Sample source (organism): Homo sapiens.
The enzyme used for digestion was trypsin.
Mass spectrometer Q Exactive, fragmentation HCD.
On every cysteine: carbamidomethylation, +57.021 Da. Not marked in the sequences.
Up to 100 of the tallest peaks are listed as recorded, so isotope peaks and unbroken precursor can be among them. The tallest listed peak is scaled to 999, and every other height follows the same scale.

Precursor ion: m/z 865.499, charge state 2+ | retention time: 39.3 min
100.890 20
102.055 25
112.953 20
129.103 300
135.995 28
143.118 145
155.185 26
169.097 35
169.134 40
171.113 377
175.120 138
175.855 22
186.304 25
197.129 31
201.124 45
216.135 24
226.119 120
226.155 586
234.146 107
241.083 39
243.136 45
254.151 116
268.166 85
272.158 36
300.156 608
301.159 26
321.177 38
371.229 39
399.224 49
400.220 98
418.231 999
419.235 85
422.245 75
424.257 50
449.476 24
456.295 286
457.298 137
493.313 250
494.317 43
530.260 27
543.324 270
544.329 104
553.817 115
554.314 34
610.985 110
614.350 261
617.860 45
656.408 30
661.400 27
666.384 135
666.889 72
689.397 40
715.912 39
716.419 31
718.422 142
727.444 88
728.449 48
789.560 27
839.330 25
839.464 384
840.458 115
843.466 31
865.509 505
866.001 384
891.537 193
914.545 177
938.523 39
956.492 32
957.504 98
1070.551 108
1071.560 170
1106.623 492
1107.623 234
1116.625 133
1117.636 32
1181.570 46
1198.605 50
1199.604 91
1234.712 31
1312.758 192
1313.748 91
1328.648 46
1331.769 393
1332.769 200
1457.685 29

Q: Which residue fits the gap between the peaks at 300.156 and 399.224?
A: The distance between the peaks is 99.068, which fits the residue mass of valine (V), 99.068.

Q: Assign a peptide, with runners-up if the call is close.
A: GLEVPKPAVPQPVPSSK, 99%

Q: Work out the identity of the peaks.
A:
* 102.055 = E immonium
* 129.103 = y1-H2O
* 143.118 = a2
* 169.097 = internal PA
* 169.134 = internal VP-CO
* 171.113 = b2
* 197.129 = internal VP
* 216.135 = y2-H2O
* 226.119 = internal PQ
* 226.155 = internal PK
* 234.146 = y2
* 243.136 = internal LE
* 268.166 = internal PAV
* 272.158 = a3
* 300.156 = b3
* 301.159 = b3 isotope
* 321.177 = y3
* 371.229 = a4
* 399.224 = b4
* 400.220 = y4-H2O
* 418.231 = y4
* 419.235 = y4 isotope
* 493.313 = internal PKPAV
* 494.317 = internal PKPAV isotope
* 553.817 = y11^2+
* 554.314 = y11^2+ isotope
* 614.350 = y6
* 617.860 = y12^2+
* 666.384 = y13^2+
* 666.889 = y13^2+ isotope
* 715.912 = y14^2+
* 716.419 = y14^2+ isotope
* 839.464 = y8
* 891.537 = b9
* 938.523 = y9
* 1106.623 = y11
* 1107.623 = y11 isotope
* 1116.625 = b11
* 1117.636 = b11 isotope
* 1234.712 = y12
* 1312.758 = b13
* 1331.769 = y13
* 1332.769 = y13 isotope

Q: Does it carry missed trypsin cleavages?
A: No missed sites.

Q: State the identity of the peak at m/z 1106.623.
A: The ion observed at m/z 1106.623 is y11. It represents the last 11 residues (PAVPQPVPSSK), charge 1+.